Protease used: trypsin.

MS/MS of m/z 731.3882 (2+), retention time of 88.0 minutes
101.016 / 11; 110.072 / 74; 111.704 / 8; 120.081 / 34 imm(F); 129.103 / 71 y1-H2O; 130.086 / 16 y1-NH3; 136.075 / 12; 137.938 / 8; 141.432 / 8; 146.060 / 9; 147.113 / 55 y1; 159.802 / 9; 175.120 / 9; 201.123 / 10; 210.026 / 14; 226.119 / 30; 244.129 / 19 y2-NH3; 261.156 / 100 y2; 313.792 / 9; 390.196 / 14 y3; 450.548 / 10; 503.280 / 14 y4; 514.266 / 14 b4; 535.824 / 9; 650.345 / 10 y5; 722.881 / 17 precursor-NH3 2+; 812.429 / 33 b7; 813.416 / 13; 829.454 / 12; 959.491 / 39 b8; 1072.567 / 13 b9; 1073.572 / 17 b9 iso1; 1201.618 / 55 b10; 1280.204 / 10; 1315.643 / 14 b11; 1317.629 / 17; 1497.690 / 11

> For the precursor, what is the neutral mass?
1460.762 Da; that is (m/z − 1.00728) times 2.

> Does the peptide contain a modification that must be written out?
Negative.

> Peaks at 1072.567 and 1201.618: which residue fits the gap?
The spacing comes out at 129.051. That corresponds to glutamate (E), residue mass 129.043.

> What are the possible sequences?
ERVEGQLFLENK
P(correct): 99%

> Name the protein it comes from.
Trigger factor (tig, P56420, Helicobacter pylori), residues 274 to 285.